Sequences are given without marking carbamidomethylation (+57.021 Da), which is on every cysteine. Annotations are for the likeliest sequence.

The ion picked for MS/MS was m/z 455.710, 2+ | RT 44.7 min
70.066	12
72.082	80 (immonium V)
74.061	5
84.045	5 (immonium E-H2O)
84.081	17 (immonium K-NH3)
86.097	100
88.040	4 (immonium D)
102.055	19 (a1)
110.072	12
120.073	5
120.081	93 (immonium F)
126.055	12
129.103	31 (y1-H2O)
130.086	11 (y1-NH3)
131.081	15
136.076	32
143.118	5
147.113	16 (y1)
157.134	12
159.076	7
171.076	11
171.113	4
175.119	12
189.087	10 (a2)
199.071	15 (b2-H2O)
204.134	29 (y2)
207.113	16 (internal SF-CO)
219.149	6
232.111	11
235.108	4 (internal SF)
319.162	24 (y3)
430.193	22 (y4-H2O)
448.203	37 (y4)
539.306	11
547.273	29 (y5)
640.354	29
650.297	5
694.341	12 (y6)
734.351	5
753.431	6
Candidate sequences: {"ESFVEDGK": "99%"}
Modifications: none
Backbone bonds with an ion: 6 of 7
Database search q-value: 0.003
Source protein: methionine adenosyltransferase (AMS1, B8BY55)

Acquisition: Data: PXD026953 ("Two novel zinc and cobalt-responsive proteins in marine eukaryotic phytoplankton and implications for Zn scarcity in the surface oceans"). Log-phase biomass pooled from duplicate cultures; SDS/HEPES lysis, DTT/iodoacetamide, magnetic bead (SP3-like) cleanup, overnight trypsin digestion; reverse-phase LC-MS/MS on a Q Exactive, technical triplicate injections, spectral counting. Sample conditions: organism: Thalassiosira pseudonana; strain: CCMP1335; material: whole cells; treatment: zinc added (no cobalt); time: log phase; medium: EDTA-buffered trace metal seawater medium. The enzyme used for digestion was trypsin. For these measurements the instrument was Q Exactive.